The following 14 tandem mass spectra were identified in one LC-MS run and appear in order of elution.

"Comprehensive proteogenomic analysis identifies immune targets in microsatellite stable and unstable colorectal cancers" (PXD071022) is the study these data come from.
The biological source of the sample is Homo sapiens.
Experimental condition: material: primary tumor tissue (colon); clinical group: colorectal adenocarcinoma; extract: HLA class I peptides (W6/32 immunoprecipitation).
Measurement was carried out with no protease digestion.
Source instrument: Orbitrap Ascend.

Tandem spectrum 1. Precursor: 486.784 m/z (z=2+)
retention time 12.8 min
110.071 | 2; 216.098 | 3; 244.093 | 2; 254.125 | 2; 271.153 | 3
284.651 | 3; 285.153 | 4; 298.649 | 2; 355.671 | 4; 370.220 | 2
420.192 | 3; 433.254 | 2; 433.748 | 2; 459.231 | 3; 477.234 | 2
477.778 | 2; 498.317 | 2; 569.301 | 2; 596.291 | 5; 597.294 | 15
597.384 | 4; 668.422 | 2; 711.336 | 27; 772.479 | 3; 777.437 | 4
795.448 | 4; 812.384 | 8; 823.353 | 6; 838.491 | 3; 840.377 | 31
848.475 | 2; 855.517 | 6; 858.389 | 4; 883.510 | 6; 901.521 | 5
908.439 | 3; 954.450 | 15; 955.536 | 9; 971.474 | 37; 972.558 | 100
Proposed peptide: NRVKVSQAA, high
Fragment ions:
110.071 | 2 [?]; 216.098 | 3 [?]; 244.093 | 2 [?]; 254.125 | 2 [b2-NH3]; 271.153 | 3 [b2]
284.651 | 3 [?]; 285.153 | 4 [?]; 298.649 | 2 [?]; 355.671 | 4 [?]; 370.220 | 2 [b3]
420.192 | 3 [?]; 433.254 | 2 [b8-H2O(2+)]; 433.748 | 2 [b8-NH3(2+)]; 459.231 | 3 [?]; 477.234 | 2 [?]
477.778 | 2 [prec-H2O(2+)]; 498.317 | 2 [b4]; 569.301 | 2 [?]; 596.291 | 5 [?]; 597.294 | 15 [?]
597.384 | 4 [b5]; 668.422 | 2 [?]; 711.336 | 27 [?]; 772.479 | 3 [?]; 777.437 | 4 [?]
795.448 | 4 [b7-NH3]; 812.384 | 8 [?]; 823.353 | 6 [?]; 838.491 | 3 [?]; 840.377 | 31 [?]
848.475 | 2 [?]; 855.517 | 6 [a8]; 858.389 | 4 [?]; 883.510 | 6 [b8]; 901.521 | 5 [?]
908.439 | 3 [?]; 954.450 | 15 [?]; 955.536 | 9 [?]; 971.474 | 37 [?]; 972.558 | 100 [prec]

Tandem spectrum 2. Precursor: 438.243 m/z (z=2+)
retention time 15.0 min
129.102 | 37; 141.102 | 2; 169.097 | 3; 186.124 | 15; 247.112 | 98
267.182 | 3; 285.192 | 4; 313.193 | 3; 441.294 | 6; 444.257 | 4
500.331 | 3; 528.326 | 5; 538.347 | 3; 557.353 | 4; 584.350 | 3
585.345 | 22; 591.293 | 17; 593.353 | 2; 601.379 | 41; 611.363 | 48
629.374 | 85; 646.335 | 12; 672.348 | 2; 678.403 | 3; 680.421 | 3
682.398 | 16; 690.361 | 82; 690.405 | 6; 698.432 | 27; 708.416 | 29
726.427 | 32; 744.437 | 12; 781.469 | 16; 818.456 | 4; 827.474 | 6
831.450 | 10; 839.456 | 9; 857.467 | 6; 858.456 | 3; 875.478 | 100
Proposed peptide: GKVRSTPM, very high
Fragment ions:
129.102 | 37 [?]; 141.102 | 2 [?]; 169.097 | 3 [b2-NH3]; 186.124 | 15 [b2]; 247.112 | 98 [y2]
267.182 | 3 [b3-H2O]; 285.192 | 4 [b3]; 313.193 | 3 [?]; 441.294 | 6 [b4]; 444.257 | 4 [internal-VRST]
500.331 | 3 [a5]; 528.326 | 5 [b5]; 538.347 | 3 [?]; 557.353 | 4 [?]; 584.350 | 3 [?]
585.345 | 22 [?]; 591.293 | 17 [y5]; 593.353 | 2 [?]; 601.379 | 41 [a6]; 611.363 | 48 [b6-H2O]
629.374 | 85 [b6]; 646.335 | 12 [?]; 672.348 | 2 [y6-H2O]; 678.403 | 3 [?]; 680.421 | 3 [?]
682.398 | 16 [?]; 690.361 | 82 [y6]; 690.405 | 6 [?]; 698.432 | 27 [a7]; 708.416 | 29 [b7-H2O]
726.427 | 32 [b7]; 744.437 | 12 [?]; 781.469 | 16 [?]; 818.456 | 4 [y7]; 827.474 | 6 [?]
831.450 | 10 [?]; 839.456 | 9 [?]; 857.467 | 6 [?]; 858.456 | 3 [?]; 875.478 | 100 [prec]

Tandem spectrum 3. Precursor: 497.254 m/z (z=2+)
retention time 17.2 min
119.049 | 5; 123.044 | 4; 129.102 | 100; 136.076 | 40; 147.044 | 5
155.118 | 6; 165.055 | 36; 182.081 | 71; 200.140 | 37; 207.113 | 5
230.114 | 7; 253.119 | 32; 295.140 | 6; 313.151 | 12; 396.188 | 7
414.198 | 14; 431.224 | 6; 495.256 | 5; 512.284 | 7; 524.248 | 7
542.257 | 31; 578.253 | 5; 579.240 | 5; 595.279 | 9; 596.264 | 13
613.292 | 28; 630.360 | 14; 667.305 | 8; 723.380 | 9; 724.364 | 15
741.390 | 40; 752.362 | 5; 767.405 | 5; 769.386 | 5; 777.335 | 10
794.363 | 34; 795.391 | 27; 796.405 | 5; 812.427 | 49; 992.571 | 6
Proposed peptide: AKPTNTQAY, very high
Fragment ions:
119.049 | 5 [?]; 123.044 | 4 [?]; 129.102 | 100 [?]; 136.076 | 40 [immonium Y]; 147.044 | 5 [?]
155.118 | 6 [?]; 165.055 | 36 [?]; 182.081 | 71 [y1]; 200.140 | 37 [b2]; 207.113 | 5 [?]
230.114 | 7 [internal-TQ]; 253.119 | 32 [y2]; 295.140 | 6 [internal-PTN-H2O]; 313.151 | 12 [internal-PTN]; 396.188 | 7 [?]
414.198 | 14 [internal-PTNT]; 431.224 | 6 [?]; 495.256 | 5 [b5-NH3]; 512.284 | 7 [b5]; 524.248 | 7 [?]
542.257 | 31 [internal-PTNTQ]; 578.253 | 5 [y5-H2O]; 579.240 | 5 [y5-NH3]; 595.279 | 9 [?]; 596.264 | 13 [y5]
613.292 | 28 [internal-PTNTQA]; 630.360 | 14 [?]; 667.305 | 8 [?]; 723.380 | 9 [b7-H2O]; 724.364 | 15 [b7-NH3]
741.390 | 40 [b7]; 752.362 | 5 [?]; 767.405 | 5 [?]; 769.386 | 5 [?]; 777.335 | 10 [y7-NH3]
794.363 | 34 [y7]; 795.391 | 27 [?]; 796.405 | 5 [?]; 812.427 | 49 [b8]; 992.571 | 6 [?]

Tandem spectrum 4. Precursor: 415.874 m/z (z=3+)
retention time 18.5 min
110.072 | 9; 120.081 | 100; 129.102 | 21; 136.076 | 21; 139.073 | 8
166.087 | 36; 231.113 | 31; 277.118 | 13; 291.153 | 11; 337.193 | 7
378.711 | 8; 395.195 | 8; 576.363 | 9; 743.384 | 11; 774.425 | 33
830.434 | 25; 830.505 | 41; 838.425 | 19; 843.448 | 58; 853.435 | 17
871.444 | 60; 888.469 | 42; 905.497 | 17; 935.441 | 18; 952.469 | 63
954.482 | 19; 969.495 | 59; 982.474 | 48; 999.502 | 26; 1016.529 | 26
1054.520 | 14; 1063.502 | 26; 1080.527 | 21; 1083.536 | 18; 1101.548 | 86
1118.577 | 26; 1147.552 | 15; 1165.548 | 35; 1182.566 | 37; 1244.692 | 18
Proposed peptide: RKYKDM(ox)NQF, very high
Fragment ions:
110.072 | 9 [?]; 120.081 | 100 [immonium F]; 129.102 | 21 [?]; 136.076 | 21 [immonium Y]; 139.073 | 8 [?]
166.087 | 36 [y1]; 231.113 | 31 [?]; 277.118 | 13 [y2-NH3]; 291.153 | 11 [?]; 337.193 | 7 [b5-H2O(2+)]
378.711 | 8 [?]; 395.195 | 8 [?]; 576.363 | 9 [b4]; 743.384 | 11 [?]; 774.425 | 33 [b6-CH4SO]
830.434 | 25 [?]; 830.505 | 41 [?]; 838.425 | 19 [b6]; 843.448 | 58 [?]; 853.435 | 17 [?]
871.444 | 60 [?]; 888.469 | 42 [b7-CH4SO]; 905.497 | 17 [?]; 935.441 | 18 [b7-NH3]; 952.469 | 63 [b7]
954.482 | 19 [?]; 969.495 | 59 [?]; 982.474 | 48 [?]; 999.502 | 26 [?]; 1016.529 | 26 [b8-CH4SO]
1054.520 | 14 [?]; 1063.502 | 26 [b8-NH3]; 1080.527 | 21 [b8]; 1083.536 | 18 [?]; 1101.548 | 86 [?]
1118.577 | 26 [?]; 1147.552 | 15 [?]; 1165.548 | 35 [?]; 1182.566 | 37 [?]; 1244.692 | 18 [?]

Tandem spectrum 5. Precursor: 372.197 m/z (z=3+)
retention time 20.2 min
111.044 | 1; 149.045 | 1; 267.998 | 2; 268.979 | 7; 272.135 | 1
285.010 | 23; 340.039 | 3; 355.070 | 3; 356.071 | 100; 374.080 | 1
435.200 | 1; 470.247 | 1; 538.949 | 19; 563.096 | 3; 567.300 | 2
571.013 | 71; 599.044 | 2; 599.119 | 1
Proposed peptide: DRYIPHRSA, high
Fragment ions:
111.044 | 1 [?]; 149.045 | 1 [?]; 267.998 | 2 [?]; 268.979 | 7 [?]; 272.135 | 1 [b2]
285.010 | 23 [?]; 340.039 | 3 [?]; 355.070 | 3 [?]; 356.071 | 100 [?]; 374.080 | 1 [?]
435.200 | 1 [b3]; 470.247 | 1 [y4]; 538.949 | 19 [?]; 563.096 | 3 [?]; 567.300 | 2 [y5]
571.013 | 71 [?]; 599.044 | 2 [?]; 599.119 | 1 [?]

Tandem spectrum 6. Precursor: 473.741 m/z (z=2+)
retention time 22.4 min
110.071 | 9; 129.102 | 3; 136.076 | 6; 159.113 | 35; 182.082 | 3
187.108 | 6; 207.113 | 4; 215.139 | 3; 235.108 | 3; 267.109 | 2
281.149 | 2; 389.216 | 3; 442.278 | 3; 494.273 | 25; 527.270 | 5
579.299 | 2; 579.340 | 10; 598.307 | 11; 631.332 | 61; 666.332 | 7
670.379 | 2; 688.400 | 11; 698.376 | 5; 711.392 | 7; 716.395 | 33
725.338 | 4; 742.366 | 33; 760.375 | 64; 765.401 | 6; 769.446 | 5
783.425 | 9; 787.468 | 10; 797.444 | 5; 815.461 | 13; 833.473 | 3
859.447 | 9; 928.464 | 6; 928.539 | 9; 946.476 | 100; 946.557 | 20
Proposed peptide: SVEHGRVY, very high
Fragment ions:
110.071 | 9 [immonium H]; 129.102 | 3 [?]; 136.076 | 6 [immonium Y]; 159.113 | 35 [a2]; 182.082 | 3 [y1]
187.108 | 6 [b2]; 207.113 | 4 [?]; 215.139 | 3 [?]; 235.108 | 3 [?]; 267.109 | 2 [internal-EH]
281.149 | 2 [y2]; 389.216 | 3 [?]; 442.278 | 3 [?]; 494.273 | 25 [y4]; 527.270 | 5 [?]
579.299 | 2 [?]; 579.340 | 10 [?]; 598.307 | 11 [?]; 631.332 | 61 [y5]; 666.332 | 7 [b6]
670.379 | 2 [?]; 688.400 | 11 [?]; 698.376 | 5 [?]; 711.392 | 7 [?]; 716.395 | 33 [?]
725.338 | 4 [?]; 742.366 | 33 [y6-H2O]; 760.375 | 64 [y6]; 765.401 | 6 [b7]; 769.446 | 5 [?]
783.425 | 9 [?]; 787.468 | 10 [?]; 797.444 | 5 [?]; 815.461 | 13 [?]; 833.473 | 3 [?]
859.447 | 9 [y7]; 928.464 | 6 [?]; 928.539 | 9 [?]; 946.476 | 100 [prec]; 946.557 | 20 [?]
Likely also present: TAIRHHVL (2+, m/z 473.78): b4 = 442.278; b5 = 579.340; b6 = 716.395; b7 = 815.461

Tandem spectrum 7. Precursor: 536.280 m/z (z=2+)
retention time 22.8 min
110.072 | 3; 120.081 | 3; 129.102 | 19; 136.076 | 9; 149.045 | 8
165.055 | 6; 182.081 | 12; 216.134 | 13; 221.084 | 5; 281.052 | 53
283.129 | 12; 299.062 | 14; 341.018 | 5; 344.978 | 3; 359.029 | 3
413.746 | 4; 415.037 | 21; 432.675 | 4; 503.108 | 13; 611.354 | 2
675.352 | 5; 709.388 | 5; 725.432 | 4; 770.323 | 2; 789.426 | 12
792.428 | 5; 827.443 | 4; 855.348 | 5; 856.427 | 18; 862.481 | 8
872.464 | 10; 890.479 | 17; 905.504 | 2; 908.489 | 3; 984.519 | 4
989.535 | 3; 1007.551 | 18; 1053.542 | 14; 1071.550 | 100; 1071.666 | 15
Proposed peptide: SKM(ox)GKQLTY, very high
Fragment ions:
110.072 | 3 [?]; 120.081 | 3 [?]; 129.102 | 19 [?]; 136.076 | 9 [immonium Y]; 149.045 | 8 [?]
165.055 | 6 [?]; 182.081 | 12 [y1]; 216.134 | 13 [b2]; 221.084 | 5 [?]; 281.052 | 53 [?]
283.129 | 12 [y2]; 299.062 | 14 [?]; 341.018 | 5 [?]; 344.978 | 3 [?]; 359.029 | 3 [?]
413.746 | 4 [?]; 415.037 | 21 [?]; 432.675 | 4 [?]; 503.108 | 13 [?]; 611.354 | 2 [?]
675.352 | 5 [?]; 709.388 | 5 [y6]; 725.432 | 4 [b7-CH4SO]; 770.323 | 2 [?]; 789.426 | 12 [b7]
792.428 | 5 [y7-CH4SO]; 827.443 | 4 [?]; 855.348 | 5 [?]; 856.427 | 18 [y7]; 862.481 | 8 [a8]
872.464 | 10 [b8-H2O]; 890.479 | 17 [b8]; 905.504 | 2 [?]; 908.489 | 3 [?]; 984.519 | 4 [y8]
989.535 | 3 [?]; 1007.551 | 18 [?]; 1053.542 | 14 [?]; 1071.550 | 100 [prec]; 1071.666 | 15 [?]

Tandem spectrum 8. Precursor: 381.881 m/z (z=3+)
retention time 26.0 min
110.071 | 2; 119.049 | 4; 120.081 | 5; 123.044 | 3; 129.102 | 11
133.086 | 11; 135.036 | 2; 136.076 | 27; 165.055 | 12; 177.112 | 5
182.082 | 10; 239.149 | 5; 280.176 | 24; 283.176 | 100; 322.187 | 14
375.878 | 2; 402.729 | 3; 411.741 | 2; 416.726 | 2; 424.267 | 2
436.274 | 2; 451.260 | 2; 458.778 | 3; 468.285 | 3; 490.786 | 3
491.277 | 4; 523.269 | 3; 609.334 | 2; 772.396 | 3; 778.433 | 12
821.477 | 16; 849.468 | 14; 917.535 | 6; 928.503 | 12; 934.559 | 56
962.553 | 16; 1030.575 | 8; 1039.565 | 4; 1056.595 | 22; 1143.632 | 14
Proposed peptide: SKRYSRALY, very high
Fragment ions:
110.071 | 2 [?]; 119.049 | 4 [?]; 120.081 | 5 [?]; 123.044 | 3 [?]; 129.102 | 11 [?]
133.086 | 11 [?]; 135.036 | 2 [?]; 136.076 | 27 [immonium Y]; 165.055 | 12 [?]; 177.112 | 5 [?]
182.082 | 10 [y1]; 239.149 | 5 [?]; 280.176 | 24 [?]; 283.176 | 100 [?]; 322.187 | 14 [?]
375.878 | 2 [prec-H2O(3+)]; 402.729 | 3 [?]; 411.741 | 2 [?]; 416.726 | 2 [b7-NH3(2+)]; 424.267 | 2 [?]
436.274 | 2 [?]; 451.260 | 2 [?]; 458.778 | 3 [?]; 468.285 | 3 [?]; 490.786 | 3 [?]
491.277 | 4 [?]; 523.269 | 3 [?]; 609.334 | 2 [y5]; 772.396 | 3 [y6]; 778.433 | 12 [b6]
821.477 | 16 [a7]; 849.468 | 14 [b7]; 917.535 | 6 [?]; 928.503 | 12 [y7]; 934.559 | 56 [a8]
962.553 | 16 [b8]; 1030.575 | 8 [?]; 1039.565 | 4 [y8-NH3]; 1056.595 | 22 [y8]; 1143.632 | 14 [prec]

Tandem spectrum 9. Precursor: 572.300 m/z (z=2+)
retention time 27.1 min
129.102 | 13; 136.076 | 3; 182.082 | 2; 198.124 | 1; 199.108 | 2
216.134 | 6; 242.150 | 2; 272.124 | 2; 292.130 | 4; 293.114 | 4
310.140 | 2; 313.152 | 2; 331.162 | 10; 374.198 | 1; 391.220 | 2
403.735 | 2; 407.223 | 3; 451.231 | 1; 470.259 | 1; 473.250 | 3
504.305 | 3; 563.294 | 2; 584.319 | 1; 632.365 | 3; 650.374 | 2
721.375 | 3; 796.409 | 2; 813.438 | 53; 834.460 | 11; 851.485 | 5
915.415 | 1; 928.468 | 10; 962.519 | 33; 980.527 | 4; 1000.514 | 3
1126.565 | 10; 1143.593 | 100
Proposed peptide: SKDPRHLQY, very high
Fragment ions:
129.102 | 13 [?]; 136.076 | 3 [immonium Y]; 182.082 | 2 [y1]; 198.124 | 1 [b2-H2O]; 199.108 | 2 [b2-NH3]
216.134 | 6 [b2]; 242.150 | 2 [internal-LQ]; 272.124 | 2 [?]; 292.130 | 4 [y2-H2O]; 293.114 | 4 [y2-NH3]
310.140 | 2 [y2]; 313.152 | 2 [b3-H2O]; 331.162 | 10 [b3]; 374.198 | 1 [?]; 391.220 | 2 [internal-PRH]
403.735 | 2 [?]; 407.223 | 3 [y6(2+)]; 451.231 | 1 [?]; 470.259 | 1 [?]; 473.250 | 3 [b8-NH3(2+)]
504.305 | 3 [internal-PRHL]; 563.294 | 2 [prec-H2O(2+)]; 584.319 | 1 [b5]; 632.365 | 3 [internal-PRHLQ]; 650.374 | 2 [?]
721.375 | 3 [b6]; 796.409 | 2 [y6-NH3]; 813.438 | 53 [y6]; 834.460 | 11 [b7]; 851.485 | 5 [?]
915.415 | 1 [?]; 928.468 | 10 [y7]; 962.519 | 33 [b8]; 980.527 | 4 [?]; 1000.514 | 3 [?]
1126.565 | 10 [?]; 1143.593 | 100 [prec]

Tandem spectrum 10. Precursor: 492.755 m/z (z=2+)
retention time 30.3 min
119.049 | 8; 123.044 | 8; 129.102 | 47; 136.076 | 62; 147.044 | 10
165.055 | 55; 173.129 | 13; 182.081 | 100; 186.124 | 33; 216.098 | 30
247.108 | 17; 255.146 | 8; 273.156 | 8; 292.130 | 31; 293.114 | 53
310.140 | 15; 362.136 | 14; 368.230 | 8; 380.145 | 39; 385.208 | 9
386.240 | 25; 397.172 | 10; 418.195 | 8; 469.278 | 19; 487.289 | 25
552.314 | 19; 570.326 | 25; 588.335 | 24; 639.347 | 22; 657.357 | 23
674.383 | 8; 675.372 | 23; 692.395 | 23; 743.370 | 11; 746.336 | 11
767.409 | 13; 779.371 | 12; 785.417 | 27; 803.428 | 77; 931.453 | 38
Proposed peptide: GKSLTTSQY, very high
Fragment ions:
119.049 | 8 [?]; 123.044 | 8 [?]; 129.102 | 47 [?]; 136.076 | 62 [immonium Y]; 147.044 | 10 [?]
165.055 | 55 [?]; 173.129 | 13 [?]; 182.081 | 100 [y1]; 186.124 | 33 [b2]; 216.098 | 30 [internal-SQ]
247.108 | 17 [?]; 255.146 | 8 [b3-H2O]; 273.156 | 8 [b3]; 292.130 | 31 [y2-H2O]; 293.114 | 53 [y2-NH3]
310.140 | 15 [y2]; 362.136 | 14 [?]; 368.230 | 8 [b4-H2O]; 380.145 | 39 [y3-NH3]; 385.208 | 9 [?]
386.240 | 25 [b4]; 397.172 | 10 [y3]; 418.195 | 8 [internal-TTSQ]; 469.278 | 19 [b5-H2O]; 487.289 | 25 [b5]
552.314 | 19 [?]; 570.326 | 25 [b6-H2O]; 588.335 | 24 [b6]; 639.347 | 22 [?]; 657.357 | 23 [b7-H2O]
674.383 | 8 [?]; 675.372 | 23 [b7]; 692.395 | 23 [?]; 743.370 | 11 [?]; 746.336 | 11 [?]
767.409 | 13 [?]; 779.371 | 12 [?]; 785.417 | 27 [b8-H2O]; 803.428 | 77 [b8]; 931.453 | 38 [?]

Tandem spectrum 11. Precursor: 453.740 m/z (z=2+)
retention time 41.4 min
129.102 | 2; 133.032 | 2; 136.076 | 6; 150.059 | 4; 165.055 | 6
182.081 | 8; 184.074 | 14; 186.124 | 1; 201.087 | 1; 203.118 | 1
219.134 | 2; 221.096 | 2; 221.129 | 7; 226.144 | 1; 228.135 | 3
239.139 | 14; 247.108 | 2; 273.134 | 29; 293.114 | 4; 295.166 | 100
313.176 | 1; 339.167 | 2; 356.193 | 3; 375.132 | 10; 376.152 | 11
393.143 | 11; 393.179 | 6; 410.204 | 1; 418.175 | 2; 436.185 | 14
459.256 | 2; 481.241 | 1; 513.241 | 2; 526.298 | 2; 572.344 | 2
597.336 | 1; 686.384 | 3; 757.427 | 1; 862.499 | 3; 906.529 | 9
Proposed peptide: GKSSVINAM, high
Fragment ions:
129.102 | 2 [?]; 133.032 | 2 [?]; 136.076 | 6 [?]; 150.059 | 4 [y1]; 165.055 | 6 [?]
182.081 | 8 [?]; 184.074 | 14 [?]; 186.124 | 1 [b2]; 201.087 | 1 [?]; 203.118 | 1 [?]
219.134 | 2 [?]; 221.096 | 2 [y2]; 221.129 | 7 [b5-H2O(2+)]; 226.144 | 1 [?]; 228.135 | 3 [?]
239.139 | 14 [?]; 247.108 | 2 [?]; 273.134 | 29 [?]; 293.114 | 4 [?]; 295.166 | 100 [?]
313.176 | 1 [?]; 339.167 | 2 [?]; 356.193 | 3 [?]; 375.132 | 10 [?]; 376.152 | 11 [?]
393.143 | 11 [?]; 393.179 | 6 [?]; 410.204 | 1 [?]; 418.175 | 2 [?]; 436.185 | 14 [?]
459.256 | 2 [b5]; 481.241 | 1 [?]; 513.241 | 2 [?]; 526.298 | 2 [?]; 572.344 | 2 [b6]
597.336 | 1 [?]; 686.384 | 3 [b7]; 757.427 | 1 [b8]; 862.499 | 3 [?]; 906.529 | 9 [?]

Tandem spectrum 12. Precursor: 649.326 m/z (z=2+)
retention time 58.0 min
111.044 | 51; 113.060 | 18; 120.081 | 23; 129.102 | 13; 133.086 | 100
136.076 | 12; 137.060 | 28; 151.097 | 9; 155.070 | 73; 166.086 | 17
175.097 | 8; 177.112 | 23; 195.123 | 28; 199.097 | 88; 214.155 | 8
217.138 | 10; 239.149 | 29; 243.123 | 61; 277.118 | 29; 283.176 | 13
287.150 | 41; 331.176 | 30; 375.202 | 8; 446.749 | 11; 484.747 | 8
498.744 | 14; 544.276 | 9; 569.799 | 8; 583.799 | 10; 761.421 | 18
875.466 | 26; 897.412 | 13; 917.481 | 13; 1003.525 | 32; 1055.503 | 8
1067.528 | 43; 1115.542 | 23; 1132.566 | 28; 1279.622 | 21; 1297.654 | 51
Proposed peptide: KKFEDINQEF, high
Fragment ions:
111.044 | 51 [?]; 113.060 | 18 [?]; 120.081 | 23 [immonium F]; 129.102 | 13 [?]; 133.086 | 100 [?]
136.076 | 12 [?]; 137.060 | 28 [?]; 151.097 | 9 [?]; 155.070 | 73 [?]; 166.086 | 17 [y1]
175.097 | 8 [?]; 177.112 | 23 [?]; 195.123 | 28 [?]; 199.097 | 88 [?]; 214.155 | 8 [?]
217.138 | 10 [?]; 239.149 | 29 [?]; 243.123 | 61 [?]; 277.118 | 29 [y2-H2O]; 283.176 | 13 [?]
287.150 | 41 [?]; 331.176 | 30 [?]; 375.202 | 8 [?]; 446.749 | 11 [?]; 484.747 | 8 [?]
498.744 | 14 [?]; 544.276 | 9 [?]; 569.799 | 8 [?]; 583.799 | 10 [?]; 761.421 | 18 [b6]
875.466 | 26 [b7]; 897.412 | 13 [?]; 917.481 | 13 [?]; 1003.525 | 32 [b8]; 1055.503 | 8 [?]
1067.528 | 43 [?]; 1115.542 | 23 [b9-NH3]; 1132.566 | 28 [b9]; 1279.622 | 21 [?]; 1297.654 | 51 [prec]

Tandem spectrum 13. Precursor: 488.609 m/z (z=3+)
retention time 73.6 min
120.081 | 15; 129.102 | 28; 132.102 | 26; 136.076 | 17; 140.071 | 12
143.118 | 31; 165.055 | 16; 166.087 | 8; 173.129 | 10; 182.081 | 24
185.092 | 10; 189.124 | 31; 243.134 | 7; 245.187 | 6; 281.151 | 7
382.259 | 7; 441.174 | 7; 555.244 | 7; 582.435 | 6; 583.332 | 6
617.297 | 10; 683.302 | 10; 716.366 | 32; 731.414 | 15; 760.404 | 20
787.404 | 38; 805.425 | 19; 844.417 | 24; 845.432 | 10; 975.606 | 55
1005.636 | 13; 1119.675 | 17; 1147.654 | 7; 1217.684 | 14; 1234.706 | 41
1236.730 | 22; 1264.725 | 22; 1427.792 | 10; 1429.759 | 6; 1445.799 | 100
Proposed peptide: QTDNLELKKLVY, very high
Fragment ions:
120.081 | 15 [?]; 129.102 | 28 [?]; 132.102 | 26 [?]; 136.076 | 17 [immonium Y]; 140.071 | 12 [?]
143.118 | 31 [?]; 165.055 | 16 [?]; 166.087 | 8 [?]; 173.129 | 10 [?]; 182.081 | 24 [y1]
185.092 | 10 [?]; 189.124 | 31 [?]; 243.134 | 7 [?]; 245.187 | 6 [?]; 281.151 | 7 [y2]
382.259 | 7 [y6(2+)]; 441.174 | 7 [b4-H2O]; 555.244 | 7 [b5-NH3]; 582.435 | 6 [?]; 583.332 | 6 [b10-H2O(2+)]
617.297 | 10 [?]; 683.302 | 10 [b6-H2O]; 716.366 | 32 [?]; 731.414 | 15 [?]; 760.404 | 20 [?]
787.404 | 38 [?]; 805.425 | 19 [?]; 844.417 | 24 [?]; 845.432 | 10 [?]; 975.606 | 55 [?]
1005.636 | 13 [y8]; 1119.675 | 17 [y9]; 1147.654 | 7 [?]; 1217.684 | 14 [y10-NH3]; 1234.706 | 41 [y10]
1236.730 | 22 [?]; 1264.725 | 22 [b11-H2O]; 1427.792 | 10 [?]; 1429.759 | 6 [?]; 1445.799 | 100 [?]

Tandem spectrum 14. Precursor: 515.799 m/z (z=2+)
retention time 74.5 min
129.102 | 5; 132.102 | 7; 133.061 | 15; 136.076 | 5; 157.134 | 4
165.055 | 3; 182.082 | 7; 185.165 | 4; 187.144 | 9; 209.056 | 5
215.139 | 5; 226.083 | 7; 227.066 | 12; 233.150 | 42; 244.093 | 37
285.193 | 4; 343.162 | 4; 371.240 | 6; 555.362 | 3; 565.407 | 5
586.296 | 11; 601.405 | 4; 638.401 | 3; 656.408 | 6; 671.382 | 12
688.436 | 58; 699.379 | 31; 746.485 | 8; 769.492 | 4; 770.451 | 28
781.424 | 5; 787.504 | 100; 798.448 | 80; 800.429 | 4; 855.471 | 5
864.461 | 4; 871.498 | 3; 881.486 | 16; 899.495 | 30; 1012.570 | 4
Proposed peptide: DQVSRLVTI, very high
Fragment ions:
129.102 | 5 [?]; 132.102 | 7 [y1]; 133.061 | 15 [?]; 136.076 | 5 [?]; 157.134 | 4 [?]
165.055 | 3 [?]; 182.082 | 7 [?]; 185.165 | 4 [?]; 187.144 | 9 [?]; 209.056 | 5 [?]
215.139 | 5 [y2-H2O]; 226.083 | 7 [b2-H2O]; 227.066 | 12 [b2-NH3]; 233.150 | 42 [y2]; 244.093 | 37 [b2]
285.193 | 4 [?]; 343.162 | 4 [b3]; 371.240 | 6 [?]; 555.362 | 3 [?]; 565.407 | 5 [?]
586.296 | 11 [b5]; 601.405 | 4 [y5]; 638.401 | 3 [?]; 656.408 | 6 [?]; 671.382 | 12 [a6]
688.436 | 58 [y6]; 699.379 | 31 [b6]; 746.485 | 8 [?]; 769.492 | 4 [y7-H2O]; 770.451 | 28 [a7]
781.424 | 5 [b7-NH3]; 787.504 | 100 [y7]; 798.448 | 80 [b7]; 800.429 | 4 [?]; 855.471 | 5 [?]
864.461 | 4 [?]; 871.498 | 3 [a8]; 881.486 | 16 [b8-H2O]; 899.495 | 30 [b8]; 1012.570 | 4 [?]